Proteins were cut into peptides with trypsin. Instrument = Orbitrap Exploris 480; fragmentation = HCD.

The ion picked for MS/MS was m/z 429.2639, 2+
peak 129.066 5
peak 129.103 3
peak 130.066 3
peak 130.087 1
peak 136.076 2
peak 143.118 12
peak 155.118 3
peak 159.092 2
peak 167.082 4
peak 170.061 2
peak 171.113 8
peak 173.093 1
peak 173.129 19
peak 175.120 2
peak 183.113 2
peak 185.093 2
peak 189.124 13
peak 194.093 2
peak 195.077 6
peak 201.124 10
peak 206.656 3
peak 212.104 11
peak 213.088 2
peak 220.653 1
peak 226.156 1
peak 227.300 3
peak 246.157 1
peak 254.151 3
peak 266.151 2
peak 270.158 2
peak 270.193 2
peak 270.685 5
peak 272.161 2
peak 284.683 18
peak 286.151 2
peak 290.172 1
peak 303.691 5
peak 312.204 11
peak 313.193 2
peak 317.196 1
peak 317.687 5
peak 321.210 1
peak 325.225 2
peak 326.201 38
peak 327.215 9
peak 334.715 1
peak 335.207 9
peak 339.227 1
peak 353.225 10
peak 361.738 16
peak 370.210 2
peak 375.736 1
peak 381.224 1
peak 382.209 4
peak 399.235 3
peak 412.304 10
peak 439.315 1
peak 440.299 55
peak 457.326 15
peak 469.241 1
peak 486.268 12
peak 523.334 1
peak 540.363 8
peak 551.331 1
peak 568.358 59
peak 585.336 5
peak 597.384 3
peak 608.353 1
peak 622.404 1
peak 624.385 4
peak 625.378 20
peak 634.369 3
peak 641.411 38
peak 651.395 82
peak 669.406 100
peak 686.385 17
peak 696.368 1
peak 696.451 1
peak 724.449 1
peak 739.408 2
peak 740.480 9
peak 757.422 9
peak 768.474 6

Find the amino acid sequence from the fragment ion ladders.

With a charge of 2+, the precursor at m/z 429.2639 amounts to 856.513 Da as a neutral molecule.

Starting from a proton (1.007), the b series reads from the N-terminus:
b2 270.193: +269.186 = possibly L/I + R (order not shown)
b3 327.215: +57.022 = G
b4 440.299: +113.084 = L/I
b5 568.358: +128.059 = Q
b6 669.406: +101.048 = T
b7 768.474: +99.068 = V
Delta mass, final b ion to full peptide (MH+ minus water): 71.04 = A

Result: <gap 269.186>GLQTVA, incomplete where a mass is shown. Leu and Ile weigh the same, so both are written L.

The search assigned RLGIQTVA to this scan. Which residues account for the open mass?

- RL: calculated 269.185, observed 269.186
Total: 856.513 Da calculated, 856.513 Da from the precursor.

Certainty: secure
Labelled peaks: 189.124: y2 +VA; 290.172: y3 +T; 270.193: b2 +RL; 327.215: b3 +G; 440.299: b4 +I; 220.653: b4²⁺; 568.358: b5 +Q; 284.683: b5²⁺; 669.406: b6 +T; 335.207: b6²⁺; 768.474: b7 +V; 171.113: y2-H2O; 272.161: y3-H2O; 551.331: b5-NH3; 651.395: b6-H2O; 326.201: b6-H2O²⁺; 375.736: b7-H2O²⁺; 412.304: a4; 540.363: a5; 641.411: a6; 740.480: a7; 173.129: internal-TV-CO; 183.113: internal-TV-H2O; 201.124: internal-TV